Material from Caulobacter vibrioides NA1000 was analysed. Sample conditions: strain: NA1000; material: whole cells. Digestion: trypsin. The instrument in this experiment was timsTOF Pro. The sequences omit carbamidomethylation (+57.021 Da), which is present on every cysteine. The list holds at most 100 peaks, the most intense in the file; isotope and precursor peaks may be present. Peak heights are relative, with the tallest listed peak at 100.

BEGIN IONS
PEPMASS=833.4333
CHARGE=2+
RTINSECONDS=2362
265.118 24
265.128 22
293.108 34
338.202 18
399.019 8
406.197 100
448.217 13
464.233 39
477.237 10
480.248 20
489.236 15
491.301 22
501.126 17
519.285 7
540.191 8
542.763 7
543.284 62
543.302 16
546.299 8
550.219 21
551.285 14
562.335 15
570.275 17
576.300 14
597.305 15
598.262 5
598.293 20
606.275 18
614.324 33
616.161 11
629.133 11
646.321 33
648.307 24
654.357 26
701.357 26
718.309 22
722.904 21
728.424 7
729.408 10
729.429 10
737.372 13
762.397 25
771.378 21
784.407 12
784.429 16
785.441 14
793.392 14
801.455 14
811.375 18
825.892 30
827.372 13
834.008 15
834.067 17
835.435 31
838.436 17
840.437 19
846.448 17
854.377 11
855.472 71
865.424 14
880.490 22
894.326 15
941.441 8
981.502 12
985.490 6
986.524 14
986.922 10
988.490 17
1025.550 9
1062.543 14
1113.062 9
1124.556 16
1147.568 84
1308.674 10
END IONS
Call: YELLYEAGLAPEAAR 99%
Mods: none
Share of listed intensity explained: 34%
Cleavages seen: 7 of 14
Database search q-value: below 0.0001
From protein: NrtR DNA-binding winged helix domain-containing protein (CCNA_01517, A0A0H3C851)
Location: 199-213
Organism: Caulobacter vibrioides
Order not fixed by the main ion series: Y1-E2, Y5-E6, G8-L9, P11-R15
Annotation: 406.20 b3; 1147.57 y11; 855.47 y9; 543.28 y5; 293.11 b2; 614.32 y6; 265.12 a2; 811.38 b6; 838.44 y9-NH3; 784.43 y8; 597.31 y6-NH3; 793.39 b6-H2O; 519.29 b4